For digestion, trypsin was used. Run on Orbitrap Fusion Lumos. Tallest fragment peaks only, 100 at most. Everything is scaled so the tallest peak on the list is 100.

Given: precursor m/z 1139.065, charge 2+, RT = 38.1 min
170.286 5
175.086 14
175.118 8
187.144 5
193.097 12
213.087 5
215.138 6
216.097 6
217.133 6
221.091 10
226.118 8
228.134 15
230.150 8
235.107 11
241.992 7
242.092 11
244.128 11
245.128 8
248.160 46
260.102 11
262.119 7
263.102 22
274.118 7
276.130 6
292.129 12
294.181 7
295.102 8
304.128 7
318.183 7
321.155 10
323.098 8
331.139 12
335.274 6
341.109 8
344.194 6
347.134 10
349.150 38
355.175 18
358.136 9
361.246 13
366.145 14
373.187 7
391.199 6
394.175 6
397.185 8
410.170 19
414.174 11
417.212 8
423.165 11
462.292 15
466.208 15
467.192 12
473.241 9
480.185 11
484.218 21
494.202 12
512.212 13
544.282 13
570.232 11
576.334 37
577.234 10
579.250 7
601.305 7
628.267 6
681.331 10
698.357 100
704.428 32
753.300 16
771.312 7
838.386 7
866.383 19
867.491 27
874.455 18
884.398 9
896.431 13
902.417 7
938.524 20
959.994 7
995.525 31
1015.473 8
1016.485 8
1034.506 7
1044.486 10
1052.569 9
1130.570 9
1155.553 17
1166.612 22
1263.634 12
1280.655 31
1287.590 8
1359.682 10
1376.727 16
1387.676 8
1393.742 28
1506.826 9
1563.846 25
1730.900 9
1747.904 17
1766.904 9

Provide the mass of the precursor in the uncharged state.
(m/z − 1.00728) × 2 = 2276.115 Da.

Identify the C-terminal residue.
Residue: lysine (K).

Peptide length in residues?
The peptide has 20 residues.

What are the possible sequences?
SGFGYW[Oxidation]GILNNNAYKNTITK
Confidence in the match: strong

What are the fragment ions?
| m/z | ion |
|---|---|
| 187.144 | int(TI-CO) |
| 193.097 | int(GY-CO) |
| 215.138 | int(TI) |
| 216.097 | int(NT) |
| 221.091 | int(GY) |
| 228.134 | int(LN) |
| 230.150 | y2-H2O |
| 235.107 | int(AY) |
| 248.160 | y2 |
| 260.102 | int(W[Oxidation]G) |
| 262.119 | int(GFG) |
| 274.118 | b3-H2O |
| 292.129 | b3 |
| 321.155 | a4 |
| 331.139 | b4-H2O |
| 344.194 | int(KNT) |
| 349.150 | b4 |
| 361.246 | y3 |
| 366.145 | int(YW[Oxidation]) |
| 373.187 | int(W[Oxidation]GI) |
| 414.174 | int(NNNA) |
| 423.165 | int(GYW[Oxidation]) |
| 462.292 | y4 |
| 480.185 | int(GYW[Oxidation]G) |
| 484.218 | a5 |
| 494.202 | b5-H2O |
| 512.212 | b5 |
| 570.232 | int(FGYW[Oxidation]) |
| 576.334 | y5 |
| 704.428 | y6 |
| 753.300 | b7-H2O |
| 771.312 | b7 |
| 866.383 | b8-H2O |
| 867.491 | y7 |
| 874.455 | y15-H2O++ |
| 884.398 | b8 |
| 938.524 | y8 |
| 1052.569 | y9 |
| 1166.612 | y10 |
| 1263.634 | y11-NH3 |
| 1280.655 | y11 |
| 1393.742 | y12 |
| 1506.826 | y13 |
| 1563.846 | y14 |
| 1747.904 | y15-H2O |

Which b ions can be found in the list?
b3, b4, b5, b7 and b8.

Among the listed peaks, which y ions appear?
y2, y3, y4, y5, y6, y7, y8, y9, y10, y11, y12, y13 and y14.

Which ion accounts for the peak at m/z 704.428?
Assignment for m/z 704.428: y6, i.e. the last 6 residues (KNTITK), charge 1+.